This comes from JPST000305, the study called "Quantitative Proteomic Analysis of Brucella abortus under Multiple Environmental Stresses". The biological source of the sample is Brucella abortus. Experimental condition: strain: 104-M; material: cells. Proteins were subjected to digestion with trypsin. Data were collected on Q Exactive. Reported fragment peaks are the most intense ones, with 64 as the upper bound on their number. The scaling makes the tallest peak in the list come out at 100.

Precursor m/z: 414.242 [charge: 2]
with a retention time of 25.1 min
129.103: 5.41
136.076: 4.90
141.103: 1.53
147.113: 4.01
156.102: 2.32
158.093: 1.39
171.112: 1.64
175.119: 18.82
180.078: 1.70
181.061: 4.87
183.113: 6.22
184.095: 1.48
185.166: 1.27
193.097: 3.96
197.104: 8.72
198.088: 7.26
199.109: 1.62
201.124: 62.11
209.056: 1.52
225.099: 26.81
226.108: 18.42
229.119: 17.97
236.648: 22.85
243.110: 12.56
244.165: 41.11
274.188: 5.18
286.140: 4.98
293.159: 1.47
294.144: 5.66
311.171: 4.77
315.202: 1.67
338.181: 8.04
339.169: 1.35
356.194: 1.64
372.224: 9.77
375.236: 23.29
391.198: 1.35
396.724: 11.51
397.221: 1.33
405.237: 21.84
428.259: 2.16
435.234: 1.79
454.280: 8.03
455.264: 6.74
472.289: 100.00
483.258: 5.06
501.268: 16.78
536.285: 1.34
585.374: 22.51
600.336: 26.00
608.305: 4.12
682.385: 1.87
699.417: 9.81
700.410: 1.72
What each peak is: 175.119: y1; 274.188: y2; 375.236: y3; 472.289: y4; 236.648: y4²⁺; 585.374: y5; 699.417: y6; 243.110: b2; 356.194: b3; 158.093: y1-NH3; 454.280: y4-H2O; 455.264: y4-NH3; 682.385: y6-NH3; 225.099: b2-H2O; 338.181: b3-H2O; 339.169: b3-NH3; 435.234: b4-H2O; 536.285: b5-H2O; 405.237: precursor-H2O²⁺; 171.112: PT-CO internal; 183.113: TV-H2O internal; 199.109: PT internal; 201.124: TV internal
Potential peptides:
1. QNLPTVR (prob. 0.99)
Modified residues: none; Calculated monoisotopic mass: 826.4661 Da; Explained intensity: 62%; Backbone bonds with an ion: 6 of 6; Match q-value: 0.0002; Protein's organism: Brucella abortus; Precursor neutral mass: 826.469 Da
Probably mixed in: DLVEGAPK, 2+, precursor 414.73. Ions: 147.113: y1; 229.119: b2; 244.165: y2; 315.202: y3; 372.224: y4; 501.268: y5; 600.336: y6